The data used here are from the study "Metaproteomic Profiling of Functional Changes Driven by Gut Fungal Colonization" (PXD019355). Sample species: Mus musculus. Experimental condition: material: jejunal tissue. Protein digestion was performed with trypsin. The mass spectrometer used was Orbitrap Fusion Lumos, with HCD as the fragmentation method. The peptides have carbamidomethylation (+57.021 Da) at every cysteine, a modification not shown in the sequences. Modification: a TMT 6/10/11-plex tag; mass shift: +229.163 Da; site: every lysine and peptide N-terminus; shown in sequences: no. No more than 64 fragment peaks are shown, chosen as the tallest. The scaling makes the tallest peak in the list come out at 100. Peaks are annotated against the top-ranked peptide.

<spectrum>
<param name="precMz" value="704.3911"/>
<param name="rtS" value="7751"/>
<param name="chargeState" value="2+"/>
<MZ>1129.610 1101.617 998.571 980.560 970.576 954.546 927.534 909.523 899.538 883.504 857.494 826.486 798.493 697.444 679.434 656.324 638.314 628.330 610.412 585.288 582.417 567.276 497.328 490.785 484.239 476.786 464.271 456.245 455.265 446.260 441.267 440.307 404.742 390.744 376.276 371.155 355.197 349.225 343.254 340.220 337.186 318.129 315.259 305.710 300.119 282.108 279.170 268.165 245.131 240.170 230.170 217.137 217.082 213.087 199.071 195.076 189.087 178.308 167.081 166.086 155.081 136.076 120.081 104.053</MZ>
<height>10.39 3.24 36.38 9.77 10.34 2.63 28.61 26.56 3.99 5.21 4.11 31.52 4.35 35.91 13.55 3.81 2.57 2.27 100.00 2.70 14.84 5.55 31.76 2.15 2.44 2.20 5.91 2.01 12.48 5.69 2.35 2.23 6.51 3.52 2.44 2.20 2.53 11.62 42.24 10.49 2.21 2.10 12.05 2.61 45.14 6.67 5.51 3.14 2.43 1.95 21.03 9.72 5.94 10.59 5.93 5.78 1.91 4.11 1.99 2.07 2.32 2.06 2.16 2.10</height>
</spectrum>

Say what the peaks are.
610.412 = b4; 300.119 = internal SET-18; 343.254 = b1; 998.571 = b8; 697.444 = b5; 497.328 = b3; 826.486 = b6; 927.534 = b7; 909.523 = b7-18; 230.170 = intact tag; 582.417 = a4; 679.434 = b5-18; 315.259 = a1; 1129.610 = b9; 970.576 = a8; 980.560 = b8-18; 217.137 = internal MI-28; 217.082 = internal SE; 199.071 = internal SE-18; 279.170 = y2; 798.493 = a6; 899.538 = a7; 1101.617 = a9; 268.165 = internal PGI; 585.288 = internal PGISET; 355.197 = internal PGIS; 484.239 = internal PGISE; 245.131 = internal MI; 155.081 = internal PG; 440.307 = b2; 120.081 = immonium F; 104.053 = immonium M; 318.129 = internal SET; 166.086 = y1; 189.087 = internal SE-28

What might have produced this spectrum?
LPGISETAMIF
ID confidence: secure

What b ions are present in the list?
b1, b2, b3, b4, b5, b6, b7, b8 and b9.

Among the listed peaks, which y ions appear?
y1 and y2.

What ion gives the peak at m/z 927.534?
m/z 927.534 = b7; the first 7 residues (LPGISET), charge 1+.

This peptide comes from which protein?
Succinate dehydrogenase [ubiquinone] flavoprotein subunit, mitochondrial (Sdha, Q8K2B3), residues 380 to 390.